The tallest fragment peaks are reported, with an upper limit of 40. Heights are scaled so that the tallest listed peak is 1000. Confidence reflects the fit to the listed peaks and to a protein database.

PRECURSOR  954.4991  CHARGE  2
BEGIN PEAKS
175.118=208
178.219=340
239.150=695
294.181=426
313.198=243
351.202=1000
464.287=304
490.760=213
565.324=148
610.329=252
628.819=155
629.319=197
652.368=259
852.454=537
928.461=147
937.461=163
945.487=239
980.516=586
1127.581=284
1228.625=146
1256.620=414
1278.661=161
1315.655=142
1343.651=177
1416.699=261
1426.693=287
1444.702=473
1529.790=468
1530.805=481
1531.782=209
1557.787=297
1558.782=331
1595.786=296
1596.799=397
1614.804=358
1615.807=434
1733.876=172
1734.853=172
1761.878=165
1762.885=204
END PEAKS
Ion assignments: [(294.18, "y2"), (351.20, "y3"), (464.29, "y4"), (652.37, "y6"), (1595.79, "y14"), (313.20, "b2"), (610.33, "b5"), (852.45, "b7"), (980.52, "b8"), (490.76, "b8++"), (1127.58, "b9"), (1256.62, "b10"), (628.82, "b10++"), (1343.65, "b11"), (1444.70, "b12"), (1557.79, "b13"), (1614.80, "b14"), (1761.88, "b15"), (1733.88, "y15-H2O"), (1734.85, "y15-NH3"), (1426.69, "b12-H2O"), (1596.80, "b14-H2O"), (1228.63, "a10"), (1315.66, "a11"), (1416.70, "a12"), (1529.79, "a13"), (945.49, "precursor-H2O++"), (629.32, "b10++ isotope"), (1530.81, "a13 isotope"), (1558.78, "b13 isotope"), (1615.81, "b14 isotope"), (1762.89, "b15 isotope")]
Best match: [Carbamidomethyl]-VRPAELEQFESTIGFK, speculative, 30% / VRPAE[Carbamidomethyl]LEQFESTIGFK, speculative, 15% / another sequence or form, tentative, 55%
Neutral mass: 1906.984 Da

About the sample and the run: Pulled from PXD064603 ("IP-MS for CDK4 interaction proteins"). Derived from Homo sapiens. Conditions of this sample: strain: HEK-293T; material: cells; genotype: Flag empty vector; treatment: anti-Flag immunoprecipitation; time: 48 h after transfection; extract: Flag M2-agarose pull-down, SDS-PAGE. Digestion enzyme: trypsin. Fragment spectra were generated by HCD and measured on Orbitrap Fusion Lumos.